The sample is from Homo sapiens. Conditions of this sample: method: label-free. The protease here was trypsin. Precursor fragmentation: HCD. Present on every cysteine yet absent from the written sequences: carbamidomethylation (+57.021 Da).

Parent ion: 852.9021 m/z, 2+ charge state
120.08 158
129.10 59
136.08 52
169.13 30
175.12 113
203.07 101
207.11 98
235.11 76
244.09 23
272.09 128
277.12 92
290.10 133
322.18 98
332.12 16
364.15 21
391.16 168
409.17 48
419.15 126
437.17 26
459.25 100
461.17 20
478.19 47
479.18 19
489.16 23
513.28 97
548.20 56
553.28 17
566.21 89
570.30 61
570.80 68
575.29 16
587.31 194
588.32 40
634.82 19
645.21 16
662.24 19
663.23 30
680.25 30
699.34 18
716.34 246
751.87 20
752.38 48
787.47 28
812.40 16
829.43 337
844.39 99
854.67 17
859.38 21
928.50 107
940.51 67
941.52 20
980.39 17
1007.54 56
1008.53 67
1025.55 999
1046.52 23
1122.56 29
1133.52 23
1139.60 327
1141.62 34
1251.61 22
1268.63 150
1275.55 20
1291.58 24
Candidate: SDSFENPVLQ[Deamidated]QHFR
Chance of being right: 90%
Could also be: SDSFENPVLQQ[Deamidated]HFR (5%)
Positional isomers that this scan does not fully resolve.
Modified residues: deamidation on Q10
Formula: C75H109N21O25
Theoretical neutral mass: 1703.7903 Da
Mass error: -0.4 ppm
Intensity explained: 86%
Source protein: X-ray repair cross-complementing protein 6 (XRCC6, P12956)
Residues the ladder does not order: S1-D2
Peak annotations (first sequence): 120.08 = F immonium, 175.12 = y1, 203.07 = b2, 207.11 = internal-SF-CO, 235.11 = internal-SF, 244.09 = internal-EN, 272.09 = b3-H2O, 277.12 = internal-FE, 290.10 = b3, 322.18 = y2, 364.15 = internal-SFE, 391.16 = internal-FEN, 409.17 = a4, 419.15 = b4-H2O, 437.17 = b4, 459.25 = y3, 478.19 = internal-SFEN, 513.28 = y8++, 548.20 = b5-H2O, 566.21 = b5, 570.30 = y9++, 570.80 = y9++ iso1, 587.31 = y4, 634.82 = y10++, 662.24 = b6-H2O, 663.23 = b6-NH3, 680.25 = b6, 716.34 = y5, 751.87 = y12++, 812.40 = y6-NH3, 829.43 = y6, 844.39 = parent-NH3++, 928.50 = y7, 1008.53 = y8-NH3, 1025.55 = y8, 1122.56 = y9-NH3, 1139.60 = y9, 1251.61 = y10-NH3, 1268.63 = y10